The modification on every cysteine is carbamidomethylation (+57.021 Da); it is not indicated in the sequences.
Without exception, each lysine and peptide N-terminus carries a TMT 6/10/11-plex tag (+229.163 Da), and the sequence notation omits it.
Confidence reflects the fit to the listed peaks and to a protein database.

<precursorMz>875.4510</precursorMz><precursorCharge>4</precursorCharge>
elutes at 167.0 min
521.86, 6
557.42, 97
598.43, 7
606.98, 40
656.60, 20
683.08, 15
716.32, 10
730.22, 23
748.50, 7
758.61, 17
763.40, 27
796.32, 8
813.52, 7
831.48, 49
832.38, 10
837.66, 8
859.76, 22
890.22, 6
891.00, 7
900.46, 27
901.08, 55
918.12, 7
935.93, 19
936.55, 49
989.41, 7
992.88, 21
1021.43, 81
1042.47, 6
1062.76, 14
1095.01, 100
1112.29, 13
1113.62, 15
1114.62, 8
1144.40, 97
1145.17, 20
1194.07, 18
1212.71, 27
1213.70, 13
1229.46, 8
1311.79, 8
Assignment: GIQTSDPNAVVM[+15.9949]GLAPEHFHYQILNQAFR
Est. probability: 90%
Modifications: oxidation on M12
Chemical formula: C154[13C]4H241N42[15N]O45S
Precursor mass error: +0.9 ppm
Bond coverage: 11 of 28
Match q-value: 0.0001
Protein match: Haloacid dehalogenase-like hydrolase domain-containing protein 2 (HDHD2, Q9H0R4)
Position in protein: 104-132
Assigned peaks:
| m/z | ion |
|---|---|
| 748.50 | y_6 |
| 989.41 | y_8 |
| 935.93 | y_15 2+ |
| 992.88 | y_16 2+ |
| 1021.43 | y_17 2+ |
| 1095.01 | y_18 2+ |
| 1144.40 | y_19 2+ |
| 763.40 | y_19 3+ |
| 1194.07 | y_20 2+ |
| 796.32 | y_20 3+ |
| 1229.46 | y_21 2+ |
| 716.32 | b_5 |
| 831.48 | b_6 |
| 1042.47 | b_8 |
| 521.86 | b_8 2+ |
| 1113.62 | b_9 |
| 557.42 | b_9 2+ |
| 1212.71 | b_10 |
| 606.98 | b_10 2+ |
| 1311.79 | b_11 |
| 758.61 | b_13 2+ |
| 837.66 | b_21 3+ |
| 918.12 | b_23 3+ |
| 813.52 | b_6-H2O |
| 730.22 | y_18 3+ or b_12 2+ |
| 900.46 | y_14 2+ or a_7 |
| 832.38 | b_6 13C |
| 1114.62 | b_9 13C |
| 1213.70 | b_10 13C |

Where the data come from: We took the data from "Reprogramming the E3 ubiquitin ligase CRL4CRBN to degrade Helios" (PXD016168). The sample was obtained from Homo sapiens. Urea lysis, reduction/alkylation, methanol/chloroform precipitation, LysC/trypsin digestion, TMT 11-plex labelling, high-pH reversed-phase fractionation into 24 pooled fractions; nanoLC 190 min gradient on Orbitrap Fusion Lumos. The protein sample was treated with trypsin for digestion. Acquisition: CID on Orbitrap Fusion Lumos. Fragment m/z values are accurate only to about 0.5.